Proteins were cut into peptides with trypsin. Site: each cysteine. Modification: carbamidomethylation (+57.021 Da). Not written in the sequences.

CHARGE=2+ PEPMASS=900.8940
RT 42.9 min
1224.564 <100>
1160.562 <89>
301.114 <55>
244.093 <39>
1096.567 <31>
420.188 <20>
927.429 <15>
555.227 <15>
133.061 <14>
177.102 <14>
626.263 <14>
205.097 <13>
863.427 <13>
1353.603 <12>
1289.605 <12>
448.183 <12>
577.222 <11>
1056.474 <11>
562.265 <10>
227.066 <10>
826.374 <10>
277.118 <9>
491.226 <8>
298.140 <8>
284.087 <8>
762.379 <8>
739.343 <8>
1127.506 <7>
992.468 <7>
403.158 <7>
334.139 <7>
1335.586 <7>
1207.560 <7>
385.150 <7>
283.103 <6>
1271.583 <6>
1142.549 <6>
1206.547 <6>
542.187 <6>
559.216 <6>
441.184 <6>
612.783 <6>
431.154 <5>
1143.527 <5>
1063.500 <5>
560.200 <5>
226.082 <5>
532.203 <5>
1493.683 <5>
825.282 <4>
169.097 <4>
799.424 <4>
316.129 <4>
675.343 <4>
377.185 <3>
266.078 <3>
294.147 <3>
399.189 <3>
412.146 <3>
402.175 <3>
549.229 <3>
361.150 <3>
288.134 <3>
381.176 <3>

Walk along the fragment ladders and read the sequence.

Taking the precursor at m/z 900.8940 with its charge of 2+, we get a neutral mass of 1799.773 Da.

With water plus a proton (19.018) as the starting point, the y ladder from the C-terminus reads:
y2 294.147: +275.129 = a gap, perhaps F + Q, or K + M(+15.99)
y3 441.184: +147.037 = M(+15.99)
y4 555.227: +114.043 = N
y5 626.263: +71.036 = A
y6 739.343: +113.080 = L/I
y7 826.374: +87.031 = S
y8 927.429: +101.055 = T
y9 1056.474: +129.045 = E
y10 1127.506: +71.032 = A
y11 1224.564: +97.058 = P
y12 1353.603: +129.039 = E
The last y ion falls 447.18 short of MH+, which corresponds to residues not identified by this step

b ladder, read from the N-terminal end, beginning with a proton (1.007):
b2 244.093: +243.086 = a gap, perhaps D + Q, or E + N, or G + W
b3 301.114: +57.021 = G
b4 448.183: +147.069 = F
b5 577.222: +129.039 = E

Combined: (243.086 Da)GFEPAETSLANM(ox)(275.129 Da). These steps give only the mass of each gap. Any L could be I.

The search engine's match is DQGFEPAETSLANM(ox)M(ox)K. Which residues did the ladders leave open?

DQ weighs 243.086, for the gap of 243.086.
M(ox)K weighs 275.130, for the gap of 275.129.
Total: 1799.771 Da calculated, 1799.773 Da from the precursor.

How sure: 0.99
Labelled peaks:
294.147 y2+
441.184 y3+
555.227 y4+
626.263 y5+
739.343 y6+
826.374 y7+
927.429 y8+
1056.474 y9+
1127.506 y10+
1224.564 y11+
612.783 y11++
1353.603 y12+
244.093 b2+
301.114 b3+
448.183 b4+
577.222 b5+
277.118 y2-NH3+
377.185 y3-CH4SO+
491.226 y4-CH4SO+
562.265 y5-CH4SO+
762.379 y7-CH4SO+
863.427 y8-CH4SO+
992.468 y9-CH4SO+
1160.562 y11-CH4SO+
1206.547 y11-H2O+
1289.605 y12-CH4SO+
1335.586 y12-H2O+
1493.683 y14-CH4SO+
226.082 b2-H2O+
227.066 b2-NH3+
283.103 b3-H2O+
284.087 b3-NH3+
431.154 b4-NH3+
559.216 b5-H2O+
560.200 b5-NH3+
420.188 a4+
549.229 a5+
169.097 PA internal
177.102 GF-CO internal
205.097 GF internal
298.140 EPA internal
316.129 GFE-H2O internal
334.139 GFE internal
399.189 PAET internal
1207.560 y11-H2O+ 13C